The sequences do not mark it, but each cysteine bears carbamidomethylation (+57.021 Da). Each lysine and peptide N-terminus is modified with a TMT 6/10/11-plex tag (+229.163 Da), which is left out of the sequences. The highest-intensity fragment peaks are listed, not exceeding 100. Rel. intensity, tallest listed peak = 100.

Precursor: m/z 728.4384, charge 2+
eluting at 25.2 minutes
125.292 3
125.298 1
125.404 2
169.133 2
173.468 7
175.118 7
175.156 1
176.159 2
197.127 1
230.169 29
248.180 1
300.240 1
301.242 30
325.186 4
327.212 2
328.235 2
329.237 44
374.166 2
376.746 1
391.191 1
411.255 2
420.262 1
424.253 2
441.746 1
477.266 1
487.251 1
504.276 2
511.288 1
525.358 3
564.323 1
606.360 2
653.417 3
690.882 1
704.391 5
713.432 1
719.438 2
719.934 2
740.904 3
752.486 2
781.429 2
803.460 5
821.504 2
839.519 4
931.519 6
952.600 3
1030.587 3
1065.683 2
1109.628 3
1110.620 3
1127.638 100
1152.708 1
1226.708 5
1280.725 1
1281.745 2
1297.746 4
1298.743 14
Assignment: VPVQVSILSER 99%
PTMs: only the fixed ones
Explained intensity: 81%
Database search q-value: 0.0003
Protein match: Putative oxysterol binding protein (CTHT_0051110, G0SDA8)
Location: 2263-2273
Species: Chaetomium thermophilum
Neutral mass: 1454.862 Da
Fragment ions: y10 at 1127.638, b1 at 329.237, a1 at 301.242, cleaved tag at 230.169, y1 at 175.118, y8 at 931.519, y6 at 704.391, y7 at 803.460, int. PVQ at 325.186, b6 at 839.519, b7 at 952.600, y9 at 1030.587, b4 at 653.417, y10-NH3 at 1110.620, y10-H2O at 1109.628, b3 at 525.358, int. PVQV at 424.253, int. PV-CO at 169.133, precursor-H2O²⁺ isotope at 719.934, b5 at 752.486, b8 at 1065.683, b6-H2O at 821.504, precursor-H2O²⁺ at 719.438, y3-NH3 at 374.166, y4 at 504.276, y10²⁺ at 564.323, y3 at 391.191, b9 at 1152.708, int. PV at 197.127, int. PVQVS at 511.288, y4-NH3 at 487.251

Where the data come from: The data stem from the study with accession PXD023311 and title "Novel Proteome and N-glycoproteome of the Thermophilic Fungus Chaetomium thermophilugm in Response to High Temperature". Sample organism: Thermochaetoides thermophila. Experimental condition: strain: CGMCC 3.17990; material: mycelium; medium: CCM medium; time: 3 days growth; temperature: 30, 50 and 55 °C mixed in one TMT set; fraction: 17. Proteins were proteolysed with trypsin. For these measurements the instrument was Q Exactive Plus and fragmentation was done by HCD.